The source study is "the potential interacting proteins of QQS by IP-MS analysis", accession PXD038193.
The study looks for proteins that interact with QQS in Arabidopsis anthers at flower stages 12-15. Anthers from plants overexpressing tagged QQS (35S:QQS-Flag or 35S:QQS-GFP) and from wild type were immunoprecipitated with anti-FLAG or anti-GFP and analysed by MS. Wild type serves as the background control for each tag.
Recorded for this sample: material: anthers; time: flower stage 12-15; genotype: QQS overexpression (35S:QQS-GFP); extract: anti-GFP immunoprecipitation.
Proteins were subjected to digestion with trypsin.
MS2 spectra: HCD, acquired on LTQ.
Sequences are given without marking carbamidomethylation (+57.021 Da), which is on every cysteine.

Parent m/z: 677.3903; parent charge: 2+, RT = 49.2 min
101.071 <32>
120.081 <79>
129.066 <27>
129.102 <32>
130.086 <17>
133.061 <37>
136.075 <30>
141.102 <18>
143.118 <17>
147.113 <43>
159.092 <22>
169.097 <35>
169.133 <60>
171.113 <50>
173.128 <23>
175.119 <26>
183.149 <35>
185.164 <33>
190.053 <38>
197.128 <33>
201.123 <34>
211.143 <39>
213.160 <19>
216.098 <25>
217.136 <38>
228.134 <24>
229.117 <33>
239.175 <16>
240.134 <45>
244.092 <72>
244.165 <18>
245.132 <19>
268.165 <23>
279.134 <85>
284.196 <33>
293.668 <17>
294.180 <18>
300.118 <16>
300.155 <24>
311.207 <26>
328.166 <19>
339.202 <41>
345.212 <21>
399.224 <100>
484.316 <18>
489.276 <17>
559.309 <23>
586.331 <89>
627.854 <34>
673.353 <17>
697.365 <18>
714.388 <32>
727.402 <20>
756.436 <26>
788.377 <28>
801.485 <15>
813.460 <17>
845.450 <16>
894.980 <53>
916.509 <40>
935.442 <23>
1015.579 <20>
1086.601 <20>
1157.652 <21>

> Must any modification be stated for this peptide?
No reportable modification.

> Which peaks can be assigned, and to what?
y1 +K = 147.113; y8 = 801.485; y9 +D = 916.509; y10 +V = 1015.579; y12 +AA = 1157.652; y13²⁺ +P = 627.854; b2 +VP = 197.128; b3 +A = 268.165; b4 +A = 339.202; y1-H2O = 129.102; y1-NH3 = 130.086; y2-NH3 = 201.123; a2 = 169.133; a4 = 311.207; imm. Q = 101.071

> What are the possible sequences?
VPAAVDAALQSIAK - almost certain, 99%

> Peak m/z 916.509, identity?
That peak, m/z 916.509, is y9: the last 9 residues (DAALQSIAK), charge 1+.

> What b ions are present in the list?
b2, b3 and b4.

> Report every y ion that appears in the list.
y1, y8, y9, y10, y12 and y13.

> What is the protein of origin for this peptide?
DnaJ homolog subfamily C GRV2 (GRV2, F4IVL6), residues 1736 to 1749 (other genes whose proteins hold it: 4).